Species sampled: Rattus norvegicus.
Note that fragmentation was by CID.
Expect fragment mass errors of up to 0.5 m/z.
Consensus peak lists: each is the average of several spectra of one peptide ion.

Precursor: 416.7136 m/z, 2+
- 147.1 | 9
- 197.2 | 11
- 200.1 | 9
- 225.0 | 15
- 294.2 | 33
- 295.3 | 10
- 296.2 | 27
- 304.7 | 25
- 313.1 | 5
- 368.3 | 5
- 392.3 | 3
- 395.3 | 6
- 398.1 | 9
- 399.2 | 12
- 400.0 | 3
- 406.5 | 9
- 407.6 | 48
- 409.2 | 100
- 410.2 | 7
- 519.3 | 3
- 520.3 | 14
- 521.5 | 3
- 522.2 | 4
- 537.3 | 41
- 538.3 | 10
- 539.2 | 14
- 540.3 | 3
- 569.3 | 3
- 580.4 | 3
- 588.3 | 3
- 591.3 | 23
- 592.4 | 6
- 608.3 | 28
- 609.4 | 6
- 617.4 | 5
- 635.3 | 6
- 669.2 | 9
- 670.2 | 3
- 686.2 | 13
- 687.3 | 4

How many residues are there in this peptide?
Residue count: 7.

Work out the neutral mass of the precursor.
Neutral mass = 2 × (m/z − 1.00728) = 831.413 Da.

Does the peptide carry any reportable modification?
Yes, the peptide is modified: cyclisation to pyroglutamate on E1.

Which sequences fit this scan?
E[Glu->pyro-Glu]IAQDFK
Probability correct: 0.99

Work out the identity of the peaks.
409.2 is y(3), 407.6 is precursor-18(2+), 537.3 is y(4), 294.2 is y(2), 608.3 is y(5), 296.2 is b(3), 304.7 is y(5)(2+), 591.3 is y(5)-17, 225.0 is b(2), 539.2 is b(5), 520.3 is y(4)-17, 686.2 is b(6), 197.2 is a(2), 538.3 is y(4) M+1, 669.2 is b(6)-17, 147.1 is y(1), 410.2 is y(3) M+1, 609.4 is y(5) M+1, 592.4 is y(5)-17 M+1, 687.3 is b(6) M+1, 522.2 is b(5)-17, 519.3 is y(4)-18, 540.3 is b(5) M+1, 670.2 is b(6)-17 M+1

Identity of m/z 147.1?
The peak at m/z 147.1 belongs to y(1), i.e. the last residue (K), charge 1+.

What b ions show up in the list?
b2, b3, b5 and b6.

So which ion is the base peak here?
The ion observed at m/z 409.2 is y(3). It represents the last 3 residues (DFK), charge 1+.

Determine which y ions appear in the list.
y1, y2, y3, y4 and y5.